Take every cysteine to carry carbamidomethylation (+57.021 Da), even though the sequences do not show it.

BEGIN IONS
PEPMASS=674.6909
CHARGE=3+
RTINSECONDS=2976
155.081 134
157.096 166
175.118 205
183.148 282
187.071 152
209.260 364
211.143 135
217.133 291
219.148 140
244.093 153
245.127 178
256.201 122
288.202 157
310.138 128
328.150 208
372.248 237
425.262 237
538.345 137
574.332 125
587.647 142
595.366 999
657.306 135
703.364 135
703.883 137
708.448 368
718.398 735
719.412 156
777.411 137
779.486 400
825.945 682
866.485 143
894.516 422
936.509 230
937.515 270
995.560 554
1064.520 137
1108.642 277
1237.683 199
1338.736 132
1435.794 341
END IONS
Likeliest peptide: VGEGPFPTELTDAIGLHLR
Confidence: secure
Mods: none
Molecular formula: C91H144N24O28
Calculated mass: 2021.0582 Da
Precursor error: -3.6 ppm
Backbone bonds with an ion: 14 of 18
Peak identities: 155.081 internal GP, 157.096 b2, 175.118 y1, 187.071 internal GE, 217.133 internal PF-CO, 244.093 internal GEG, 245.127 internal PF, 288.202 y2, 310.138 internal PTE-H2O, 328.150 internal PTE, 425.262 y3, 538.345 y4, 595.366 y5, 657.306 internal PTELTD, 708.448 y6, 718.398 y13^2, 779.486 y7, 894.516 y8, 995.560 y9, 1108.642 y10, 1237.683 y11, 1338.736 y12, 1435.794 y13

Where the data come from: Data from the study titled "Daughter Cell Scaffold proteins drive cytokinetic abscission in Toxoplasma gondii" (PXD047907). Origin (species): Toxoplasma gondii GT1. The study characterises Daughter Cell Scaffold proteins (DCS1, DCS2, PP2A-B2/DCS3) needed for cytokinetic abscission in Toxoplasma gondii tachyzoites. HA-tagged auxin-degradable strains and the parental Tir1 strain were used in anti-HA co-immunoprecipitations, with input and bound fractions analysed by mass spectrometry to find interacting partners. Tachyzoite lysates immunoprecipitated with anti-HA (Protein A beads); inputs urea/trypsin digested, IPs digested with iST kit (Trypsin/LysC); nanoLC C18 90 min gradient on Q Exactive HF, DDA top20 HCD. Recorded for this sample: material: tachyzoites. The protease here was trypsin.